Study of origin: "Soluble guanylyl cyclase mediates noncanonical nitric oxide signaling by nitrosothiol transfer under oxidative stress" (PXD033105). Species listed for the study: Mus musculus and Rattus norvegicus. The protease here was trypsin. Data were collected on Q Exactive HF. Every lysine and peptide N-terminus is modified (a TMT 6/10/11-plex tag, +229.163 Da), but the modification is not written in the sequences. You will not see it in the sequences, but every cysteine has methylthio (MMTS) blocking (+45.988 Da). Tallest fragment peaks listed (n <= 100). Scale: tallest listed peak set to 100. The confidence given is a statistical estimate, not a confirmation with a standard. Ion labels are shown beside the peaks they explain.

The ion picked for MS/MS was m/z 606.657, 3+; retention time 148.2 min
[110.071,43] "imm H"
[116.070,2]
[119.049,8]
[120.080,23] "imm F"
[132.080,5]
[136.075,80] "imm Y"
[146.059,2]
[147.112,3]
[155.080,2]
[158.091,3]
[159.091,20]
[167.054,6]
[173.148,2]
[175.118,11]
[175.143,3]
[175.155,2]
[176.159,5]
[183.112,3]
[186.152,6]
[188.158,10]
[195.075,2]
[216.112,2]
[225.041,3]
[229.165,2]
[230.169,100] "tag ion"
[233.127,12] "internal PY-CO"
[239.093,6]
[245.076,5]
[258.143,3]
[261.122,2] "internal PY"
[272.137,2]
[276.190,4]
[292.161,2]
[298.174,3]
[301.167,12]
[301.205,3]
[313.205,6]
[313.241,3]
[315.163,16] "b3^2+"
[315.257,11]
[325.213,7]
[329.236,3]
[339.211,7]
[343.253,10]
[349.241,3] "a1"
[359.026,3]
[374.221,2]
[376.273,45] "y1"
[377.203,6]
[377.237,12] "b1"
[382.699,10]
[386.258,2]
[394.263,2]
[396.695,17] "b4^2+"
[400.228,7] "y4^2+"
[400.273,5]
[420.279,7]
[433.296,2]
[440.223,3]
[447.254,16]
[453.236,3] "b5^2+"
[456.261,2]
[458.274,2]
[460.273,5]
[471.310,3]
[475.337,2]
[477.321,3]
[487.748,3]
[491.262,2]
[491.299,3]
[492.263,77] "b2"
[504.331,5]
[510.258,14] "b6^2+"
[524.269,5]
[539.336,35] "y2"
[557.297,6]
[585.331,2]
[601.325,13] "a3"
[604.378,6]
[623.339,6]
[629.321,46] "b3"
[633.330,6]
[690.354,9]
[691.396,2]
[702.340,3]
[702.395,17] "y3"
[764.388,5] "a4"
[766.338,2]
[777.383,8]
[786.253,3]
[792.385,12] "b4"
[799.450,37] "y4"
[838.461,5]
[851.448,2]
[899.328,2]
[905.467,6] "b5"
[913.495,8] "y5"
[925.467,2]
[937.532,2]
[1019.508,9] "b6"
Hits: {"FDHYLNPYYK": "secure, 99%"}
Modified residues: only the fixed ones | Formula: C83[13C]8H126N16[15N]2O21 | Calculated mass: 1816.9554 Da | Residues whose order the peaks leave open: none